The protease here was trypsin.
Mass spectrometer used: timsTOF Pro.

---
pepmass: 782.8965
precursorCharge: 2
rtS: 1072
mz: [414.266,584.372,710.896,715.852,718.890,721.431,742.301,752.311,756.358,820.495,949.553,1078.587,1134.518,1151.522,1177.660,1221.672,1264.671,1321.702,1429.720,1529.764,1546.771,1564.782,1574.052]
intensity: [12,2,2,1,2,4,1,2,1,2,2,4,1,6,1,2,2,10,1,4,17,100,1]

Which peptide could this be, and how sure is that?
ENGSVEEVHAVPLGK
Probability correct: 0.99
Next best: none in contention

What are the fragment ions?
414.266 y4, 584.372 y6, 721.431 y7, 820.495 y8, 949.553 y9, 1078.587 y10, 1134.518 b11-NH3, 1151.522 b11, 1177.660 y11, 1264.671 y12, 1321.702 y13, 1564.782 prec

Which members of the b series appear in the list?
b11.

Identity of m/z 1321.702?
m/z 1321.702 = y13; the last 13 residues (GSVEEVHAVPLGK), charge 1+.

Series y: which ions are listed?
y4, y6, y7, y8, y9, y10, y11, y12 and y13.

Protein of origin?
Dynamin-type G domain-containing protein (PDIGIT_LOCUS5686, A0A9W4XIA1), residues 315 to 329.